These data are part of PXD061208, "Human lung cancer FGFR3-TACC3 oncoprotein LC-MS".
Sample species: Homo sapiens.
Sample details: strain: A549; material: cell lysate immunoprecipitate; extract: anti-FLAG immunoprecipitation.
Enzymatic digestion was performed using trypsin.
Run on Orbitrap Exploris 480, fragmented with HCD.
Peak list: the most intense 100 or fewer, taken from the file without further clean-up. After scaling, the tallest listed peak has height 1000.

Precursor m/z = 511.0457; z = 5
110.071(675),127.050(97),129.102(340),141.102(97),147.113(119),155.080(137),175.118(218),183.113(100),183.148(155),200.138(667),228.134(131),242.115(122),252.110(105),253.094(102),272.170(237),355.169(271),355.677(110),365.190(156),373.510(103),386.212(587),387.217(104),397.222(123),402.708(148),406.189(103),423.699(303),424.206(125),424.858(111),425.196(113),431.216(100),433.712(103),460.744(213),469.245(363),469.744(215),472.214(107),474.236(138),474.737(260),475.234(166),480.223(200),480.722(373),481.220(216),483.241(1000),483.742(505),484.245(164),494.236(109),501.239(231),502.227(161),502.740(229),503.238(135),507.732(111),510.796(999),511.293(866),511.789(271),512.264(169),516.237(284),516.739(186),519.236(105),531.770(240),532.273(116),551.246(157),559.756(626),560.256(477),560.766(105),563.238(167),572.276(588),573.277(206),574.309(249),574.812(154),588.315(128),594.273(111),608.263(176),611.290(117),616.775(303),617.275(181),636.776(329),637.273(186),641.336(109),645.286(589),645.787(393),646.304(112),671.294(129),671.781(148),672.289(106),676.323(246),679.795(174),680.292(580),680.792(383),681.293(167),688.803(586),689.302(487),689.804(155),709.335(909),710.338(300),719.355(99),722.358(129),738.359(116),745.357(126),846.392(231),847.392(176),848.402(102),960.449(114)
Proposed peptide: NIHDNKVSGPLSGNSANHHADNPR (firm)
Mass error: -5.9 ppm | Bonds covered: 20 of 23 | Source protein: Nipped-B-like protein (NIPBL, Q6KC79) | Protein positions: 217-240 | Order taken from the database: N1-I2, V7-G9
Annotation: 483.241 [b9++], 709.335 [y6+], 110.071 [immonium H], 200.138 [a2+], 559.756 [y10++], 645.286 [y12++], 572.276 [y5+], 386.212 [y3+], 688.803 [y13++], 680.292 [y13-NH3++], 483.742 [b9++ iso1], 689.302 [y13++ iso1], 560.256 [y10++ iso1], 645.787 [y12++ iso1], 680.792 [y13-NH3++ iso1], 480.722 [y8++], 636.776 [y12-NH3++], 616.775 [y11++], 423.699 [y7++], 710.338 [y6+ iso1], 516.237 [y9++], 355.169 [y6++], 474.737 [b9-NH3++], 531.770 [b10++], 272.170 [y2+], 501.239 [y4+], 846.392 [y7+], 175.118 [y1+], 481.220 [y8++ iso1], 573.277 [y5+ iso1], 480.223 [b4+], 516.739 [y9++ iso1], 637.273 [y12-NH3++ iso1], 617.275 [y11++ iso1], 608.263 [y11-NH3++], 847.392 [y7+ iso1], 679.795 [y13-H2O++], 681.293 [y13-NH3++ iso2], 475.234 [b9-NH3++ iso1], 484.245 [b9++ iso2], 551.246 [y10-NH3++], 365.190 [b3+], 689.804 [y13++ iso2], 402.708 [b7-NH3++], 474.236 [b9-H2O++], 155.080 [internal GP], 228.134 [b2+], 722.358 [b6+], 588.315 [b11++], 745.357 [y14++], 242.115 [y4-H2O++], 532.273 [b10++ iso1], 960.449 [y8+], 594.273 [b5+], 507.732 [y9-NH3++], 472.214 [y8-NH3++], 252.110 [internal NH], 387.217 [y3+ iso1], 373.510 [y10+++], 848.402 [y7+ iso2], 253.094 [internal HD]